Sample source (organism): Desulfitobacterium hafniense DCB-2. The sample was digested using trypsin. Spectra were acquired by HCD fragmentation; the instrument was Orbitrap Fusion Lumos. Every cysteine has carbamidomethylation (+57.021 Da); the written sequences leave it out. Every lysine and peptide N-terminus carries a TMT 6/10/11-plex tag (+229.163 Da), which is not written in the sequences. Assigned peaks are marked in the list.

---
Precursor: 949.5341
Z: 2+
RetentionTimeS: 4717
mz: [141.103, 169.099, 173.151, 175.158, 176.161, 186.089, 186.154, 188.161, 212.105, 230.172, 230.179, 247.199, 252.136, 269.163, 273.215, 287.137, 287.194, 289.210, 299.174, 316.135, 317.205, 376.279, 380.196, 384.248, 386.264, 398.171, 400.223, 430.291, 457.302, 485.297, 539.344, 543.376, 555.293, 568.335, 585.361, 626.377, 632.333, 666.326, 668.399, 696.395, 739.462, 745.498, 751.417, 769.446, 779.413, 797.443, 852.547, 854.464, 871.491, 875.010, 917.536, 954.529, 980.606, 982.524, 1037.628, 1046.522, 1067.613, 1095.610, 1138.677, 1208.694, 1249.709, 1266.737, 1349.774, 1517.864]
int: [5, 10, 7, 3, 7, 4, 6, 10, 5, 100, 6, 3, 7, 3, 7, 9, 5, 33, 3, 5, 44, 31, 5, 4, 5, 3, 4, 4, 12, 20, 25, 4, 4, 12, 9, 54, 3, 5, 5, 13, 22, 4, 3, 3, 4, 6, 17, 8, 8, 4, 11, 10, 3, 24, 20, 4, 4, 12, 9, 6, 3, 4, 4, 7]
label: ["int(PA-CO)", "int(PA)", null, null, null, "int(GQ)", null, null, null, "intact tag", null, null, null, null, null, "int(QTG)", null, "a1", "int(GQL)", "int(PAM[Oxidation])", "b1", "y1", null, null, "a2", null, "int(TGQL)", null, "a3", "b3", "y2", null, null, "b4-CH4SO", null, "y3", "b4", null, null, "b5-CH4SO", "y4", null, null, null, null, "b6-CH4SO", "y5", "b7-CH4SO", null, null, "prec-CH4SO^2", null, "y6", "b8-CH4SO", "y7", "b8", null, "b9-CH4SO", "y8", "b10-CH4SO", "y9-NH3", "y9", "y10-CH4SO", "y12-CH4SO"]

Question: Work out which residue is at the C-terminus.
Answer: Residue: lysine (K).

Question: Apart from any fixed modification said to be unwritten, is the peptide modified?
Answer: Yes, specifically oxidation on M4.

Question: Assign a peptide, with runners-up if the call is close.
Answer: SPAM[Oxidation]QTGQLISYK
Certainty: 99%

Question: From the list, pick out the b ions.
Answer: b1, b3, b4 and b8.